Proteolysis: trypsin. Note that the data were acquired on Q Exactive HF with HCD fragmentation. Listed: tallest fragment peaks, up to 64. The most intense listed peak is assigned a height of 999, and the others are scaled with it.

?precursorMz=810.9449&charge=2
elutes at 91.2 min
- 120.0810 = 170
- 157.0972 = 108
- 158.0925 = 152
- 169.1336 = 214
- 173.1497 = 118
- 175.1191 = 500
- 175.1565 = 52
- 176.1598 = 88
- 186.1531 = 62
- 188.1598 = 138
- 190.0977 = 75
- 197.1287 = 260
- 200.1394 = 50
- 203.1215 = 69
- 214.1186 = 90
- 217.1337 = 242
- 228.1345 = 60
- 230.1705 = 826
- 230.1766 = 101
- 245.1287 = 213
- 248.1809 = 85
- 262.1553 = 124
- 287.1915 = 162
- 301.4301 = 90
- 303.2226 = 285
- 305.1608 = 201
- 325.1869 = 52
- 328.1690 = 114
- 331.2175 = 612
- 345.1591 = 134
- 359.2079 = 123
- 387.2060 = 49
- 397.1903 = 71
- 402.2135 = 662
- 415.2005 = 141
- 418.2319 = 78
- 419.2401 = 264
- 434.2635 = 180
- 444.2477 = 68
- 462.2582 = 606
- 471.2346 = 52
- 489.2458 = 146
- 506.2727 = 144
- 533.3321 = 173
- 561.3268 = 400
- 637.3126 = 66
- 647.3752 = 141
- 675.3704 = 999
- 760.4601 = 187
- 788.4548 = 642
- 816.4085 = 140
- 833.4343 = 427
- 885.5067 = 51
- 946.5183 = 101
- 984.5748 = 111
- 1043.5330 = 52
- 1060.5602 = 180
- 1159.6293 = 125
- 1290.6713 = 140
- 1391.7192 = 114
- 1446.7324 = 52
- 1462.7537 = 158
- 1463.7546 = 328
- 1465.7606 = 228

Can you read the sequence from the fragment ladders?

The precursor, m/z 810.9449 with charge state 2+, has neutral mass 1619.875 Da.

From the C-terminus, the y series, with water plus one proton (19.018) as its origin:
y1 175.1191: +156.1013 = R
y3 419.2401: +244.1210 = tentatively F + P, or L/I + M, order unknown
y4 506.2727: +87.0326 = S
y5 637.3126: +131.0399 = M
y7 833.4343: +196.1217 = tentatively P + V, order unknown
y8 946.5183: +113.0840 = L/I
y9 1060.5602: +114.0419 = N
y10 1159.6293: +99.0691 = V
y11 1290.6713: +131.0420 = M
The last y ion falls 330.21 short of MH+, which corresponds to T with the terminal +229.16

Stepping through the b ions from the N-terminus, beginning from a proton (1.007):
b1 331.2175: +330.2102 = T with the terminal +229.16
b2 462.2582: +131.0407 = M
b3 561.3268: +99.0686 = V
b4 675.3704: +114.0436 = N
b5 788.4548: +113.0844 = L/I
b6 885.5067: +97.0519 = P
b7 984.5748: +99.0681 = V

Putting the steps together: [+229.1629]-TMVNLPVMS(244.1210 Da)R. This is not a full sequence. L stands for leucine or isoleucine, which have the same mass.

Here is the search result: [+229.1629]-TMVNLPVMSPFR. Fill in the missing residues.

244.1210 = PF (calculated 244.121)
Calculated mass 1619.873 Da; observed 1619.875 Da.

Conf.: confident, 99%
Peak assignments:
immonium F	120.08
y1-NH3	158.09
int PV-CO	169.13
y1	175.12
int PV	197.13
int NL-CO	200.14
int VN	214.12
int PF-CO	217.13
int NL	228.13
cleaved tag	230.17
int PF	245.13
a1	303.22
y2-NH3	305.16
int NLP	325.19
int PVM	328.17
b1	331.22
int MVN	345.16
y3-NH3	402.21
int PVMS	415.20
y3	419.24
a2	434.26
b2-H2O	444.25
b2	462.26
y4-NH3	489.25
y4	506.27
a3	533.33
b3	561.33
y5	637.31
a4	647.38
b4	675.37
a5	760.46
b5	788.45
y7-NH3	816.41
y7	833.43
b6	885.51
y8	946.52
b7	984.57
y9-NH3	1043.53
y9	1060.56
y10	1159.63
y11	1290.67